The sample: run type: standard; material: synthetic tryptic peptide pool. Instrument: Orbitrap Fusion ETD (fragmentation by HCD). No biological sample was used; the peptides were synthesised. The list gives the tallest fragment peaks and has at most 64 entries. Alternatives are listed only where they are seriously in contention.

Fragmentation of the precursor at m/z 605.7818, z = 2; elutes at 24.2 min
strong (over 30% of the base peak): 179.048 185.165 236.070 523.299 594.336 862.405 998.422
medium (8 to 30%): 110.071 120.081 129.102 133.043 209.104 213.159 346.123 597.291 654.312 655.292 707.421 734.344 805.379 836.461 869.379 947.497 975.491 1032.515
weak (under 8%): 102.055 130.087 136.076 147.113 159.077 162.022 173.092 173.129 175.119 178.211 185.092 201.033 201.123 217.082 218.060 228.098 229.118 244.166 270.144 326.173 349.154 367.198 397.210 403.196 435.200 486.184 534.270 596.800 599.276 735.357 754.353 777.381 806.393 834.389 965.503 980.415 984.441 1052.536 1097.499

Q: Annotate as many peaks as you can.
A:
| m/z | ion |
|---|---|
| 179.048 | y_1 +C(+57.02) |
| 236.070 | y_2 +G |
| 349.154 | y_3 +I |
| 209.104 | b_2 +AH |
| 435.200 | b_4 +PE |
| 534.270 | b_5 +V |
| 734.344 | b_7 +AE |
| 805.379 | b_8 +A |
| 403.196 | b_8++ |
| 862.405 | b_9 +G |
| 975.491 | b_10 +I |
| 1032.515 | b_11 +G |
| 218.060 | y_2-H2O |
| 984.441 | y_10-H2O |
| 777.381 | a_8 |
| 947.497 | a_10 |
| 201.123 | int(EV-CO) |
| 229.118 | int(EV) |
| 326.173 | int(PEV) |
| 397.210 | int(PEVA) |
| 597.291 | int(PEVAEA) |
| 102.055 | immonium E |
| 110.071 | immonium H |
| 133.043 | immonium C(cam) |
| 735.357 | b_7 13C |
| 806.393 | b_8 13C |

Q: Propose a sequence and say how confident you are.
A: AHPEVAEAGIGC(+57.02) - confident

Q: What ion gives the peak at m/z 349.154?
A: m/z 349.154: y_3, the last 3 residues (IGC), charge 1+.